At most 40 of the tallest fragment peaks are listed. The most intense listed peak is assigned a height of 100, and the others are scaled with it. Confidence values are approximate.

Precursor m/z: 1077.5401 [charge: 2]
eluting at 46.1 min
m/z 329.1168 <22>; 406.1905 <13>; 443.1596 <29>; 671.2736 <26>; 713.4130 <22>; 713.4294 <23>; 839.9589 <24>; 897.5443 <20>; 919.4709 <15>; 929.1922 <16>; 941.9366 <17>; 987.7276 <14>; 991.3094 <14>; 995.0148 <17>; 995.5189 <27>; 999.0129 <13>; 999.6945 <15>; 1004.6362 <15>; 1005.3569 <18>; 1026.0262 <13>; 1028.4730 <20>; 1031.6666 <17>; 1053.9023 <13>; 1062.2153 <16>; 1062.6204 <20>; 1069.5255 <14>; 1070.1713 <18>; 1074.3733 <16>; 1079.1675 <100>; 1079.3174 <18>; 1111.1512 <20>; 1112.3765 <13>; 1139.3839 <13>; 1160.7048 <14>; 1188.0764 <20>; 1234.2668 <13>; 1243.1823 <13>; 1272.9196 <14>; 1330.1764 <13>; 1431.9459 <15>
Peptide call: SGKVEIVAINDPFIDLNYM[Oxidation] - 90%
Modifications: oxidation on M19
Precursor mass error: -2.7 ppm
Neutral mass: 2153.066 Da
Order not fixed by the main ion series: S1-V7, A8-I9, N10-D11, P12-I14, D15-L16
Annotated peaks:
m/z 329.1168 <22> y2; 406.1905 <13> ?; 443.1596 <29> y3; 671.2736 <26> y5; 713.4130 <22> b7; 713.4294 <23> ?; 839.9589 <24> ?; 897.5443 <20> b9; 919.4709 <15> ?; 929.1922 <16> ?; 941.9366 <17> ?; 987.7276 <14> ?; 991.3094 <14> ?; 995.0148 <17> b18^2+; 995.5189 <27> b18^2+ iso1; 999.0129 <13> ?; 999.6945 <15> ?; 1004.6362 <15> ?; 1005.3569 <18> ?; 1026.0262 <13> ?; 1028.4730 <20> y8; 1031.6666 <17> ?; 1053.9023 <13> ?; 1062.2153 <16> ?; 1062.6204 <20> ?; 1069.5255 <14> ?; 1070.1713 <18> ?; 1074.3733 <16> ?; 1079.1675 <100> ?; 1079.3174 <18> ?; 1111.1512 <20> ?; 1112.3765 <13> ?; 1139.3839 <13> ?; 1160.7048 <14> ?; 1188.0764 <20> ?; 1234.2668 <13> ?; 1243.1823 <13> ?; 1272.9196 <14> ?; 1330.1764 <13> ?; 1431.9459 <15> ?

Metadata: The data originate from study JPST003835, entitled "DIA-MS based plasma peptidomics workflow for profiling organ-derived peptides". The sample was taken from Mus musculus. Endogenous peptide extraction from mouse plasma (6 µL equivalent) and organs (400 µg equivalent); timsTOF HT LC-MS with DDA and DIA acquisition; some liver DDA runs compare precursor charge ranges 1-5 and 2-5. Experimental condition: material: muscle; extract: endogenous peptide extract. Data were acquired on peptides that had not been treated with a protease. The data come from timsTOF HT.